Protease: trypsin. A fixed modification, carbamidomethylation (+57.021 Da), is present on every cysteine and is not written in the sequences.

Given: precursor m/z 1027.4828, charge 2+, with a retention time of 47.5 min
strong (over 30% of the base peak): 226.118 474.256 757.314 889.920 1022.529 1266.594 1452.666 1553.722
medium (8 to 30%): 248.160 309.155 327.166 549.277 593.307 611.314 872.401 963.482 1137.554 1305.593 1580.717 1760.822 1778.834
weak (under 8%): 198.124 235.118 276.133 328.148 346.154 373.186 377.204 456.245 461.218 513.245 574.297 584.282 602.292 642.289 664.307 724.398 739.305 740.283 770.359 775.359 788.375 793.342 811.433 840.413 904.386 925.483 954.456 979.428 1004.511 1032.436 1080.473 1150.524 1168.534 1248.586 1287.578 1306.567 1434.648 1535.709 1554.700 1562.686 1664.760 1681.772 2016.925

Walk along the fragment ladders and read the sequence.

Since the precursor at m/z 1027.4828 has charge 2+, its neutral mass is 2052.951 Da.

y-ion series, C-terminus onward, starting at 19.018 (water plus a proton):
y2 248.160: +229.142 = maybe K + T; order not shown
y3 377.204: +129.044 = E
y4 474.256: +97.052 = P
y5 611.314: +137.058 = H
y6 724.398: +113.084 = L/I
y7 811.433: +87.035 = S
y8 925.483: +114.050 = N
y9 1022.529: +97.046 = P
y10 1137.554: +115.025 = D
y11 1266.594: +129.040 = E
y12 1452.666: +186.072 = W
y13 1553.722: +101.056 = T
y14 1681.772: +128.050 = Q
y15 1778.834: +97.062 = P
The last y ion falls 275.12 short of MH+, which corresponds to maybe F + Q, or K + M(+15.99); order not shown

b-ion series, N-terminus onward, starting at 1.007 (a proton):
b? 276.133: +275.126 = maybe F + Q, or K + M(+15.99); order not shown
b? 373.186: +97.053 = P
b? 602.292: +229.106 = maybe Q + T; order not shown
b? 788.375: +186.083 = W
b? 1032.436: +244.061 = maybe D + E; order not shown
b? 1580.717: +548.281 = a gap that this step does not resolve

What the steps support is [gap 275.126]PQTWEDPNSLHPE[gap 229.142]; they leave the rest open. Each L may be isoleucine.

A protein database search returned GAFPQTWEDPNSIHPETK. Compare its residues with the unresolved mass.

275.126: GAF, 275.127 by calculation
229.142: TK, 229.143 by calculation
Whole peptide: calculated 2052.954 Da, measured 2052.951.

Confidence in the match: high, 99%
Fragment assignments:
- int. PQ-CO, 198.124
- int. PQ, 226.118
- int. HP, 235.118
- y2, 248.160
- b3, 276.133
- int. PQT-H2O, 309.155
- int. PQT, 327.166
- int. PET, 328.148
- b4, 373.186
- y3, 377.204
- y4-H2O, 456.245
- y4, 474.256
- int. PQTW, 513.245
- int. PNSIH, 549.277
- a6, 574.297
- b6-H2O, 584.282
- y5-H2O, 593.307
- b6, 602.292
- y5, 611.314
- int. PQTWE, 642.289
- y6, 724.398
- int. PQTWED, 757.314
- b7-H2O, 770.359
- b7, 788.375
- y7, 811.433
- y15(2+), 889.920
- y8, 925.483
- y16-H2O(2+), 954.456
- y9-H2O, 1004.511
- y9, 1022.529
- b9, 1032.436
- y10, 1137.554
- y11-H2O, 1248.586
- y11, 1266.594
- y12-H2O, 1434.648
- y12, 1452.666
- y13-H2O, 1535.709
- y13, 1553.722
- b14-H2O, 1562.686
- b14, 1580.717
- y14-NH3, 1664.760
- y14, 1681.772
- y15-H2O, 1760.822
- y15, 1778.834